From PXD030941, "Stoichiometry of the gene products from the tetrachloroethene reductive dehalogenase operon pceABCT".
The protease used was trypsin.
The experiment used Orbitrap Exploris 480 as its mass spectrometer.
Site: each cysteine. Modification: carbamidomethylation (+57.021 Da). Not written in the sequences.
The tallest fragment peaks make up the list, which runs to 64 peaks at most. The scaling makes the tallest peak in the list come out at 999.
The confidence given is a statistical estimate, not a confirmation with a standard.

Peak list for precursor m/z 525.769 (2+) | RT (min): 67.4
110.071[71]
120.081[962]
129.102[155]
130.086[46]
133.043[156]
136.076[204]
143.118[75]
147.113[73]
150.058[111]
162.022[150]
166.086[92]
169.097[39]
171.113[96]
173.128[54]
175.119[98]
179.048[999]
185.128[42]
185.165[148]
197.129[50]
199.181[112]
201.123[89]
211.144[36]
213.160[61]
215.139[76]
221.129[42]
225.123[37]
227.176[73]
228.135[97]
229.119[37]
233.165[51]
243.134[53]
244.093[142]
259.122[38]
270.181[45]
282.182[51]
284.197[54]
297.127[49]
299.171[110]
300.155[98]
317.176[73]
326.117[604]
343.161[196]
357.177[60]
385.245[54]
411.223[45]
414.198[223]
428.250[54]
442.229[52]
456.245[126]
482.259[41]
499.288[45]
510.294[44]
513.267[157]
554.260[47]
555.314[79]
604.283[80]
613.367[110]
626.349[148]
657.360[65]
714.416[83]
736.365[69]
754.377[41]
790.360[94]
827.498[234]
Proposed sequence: VLDGAVAVFC (0.99)
Modified residues: only the fixed ones | Matched intensity: 55% | Bonds covered: 6 of 9 | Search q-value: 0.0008 | Neutral mass: 1049.523 Da | Cleavage: one end was not made by the enzyme | Residues whose order the peaks leave open: V1-L2, D3-A5
Ion assignments: 120.081: Imm-F, 133.043: Imm-C(cam), 143.118: AV-CO internal, 171.113: AV internal, 179.048: y(1), 185.165: a(2), 201.123: LD-CO internal, 213.160: b(2), 228.135: GAV internal, 229.119: LD internal, 244.093: DGA internal, 270.181: VAV internal, 299.171: GAVA internal, 326.117: y(2), 343.161: DGAV internal, 357.177: LDGA internal, 428.250: a(5), 456.245: b(5), 555.314: b(6), 626.349: b(7)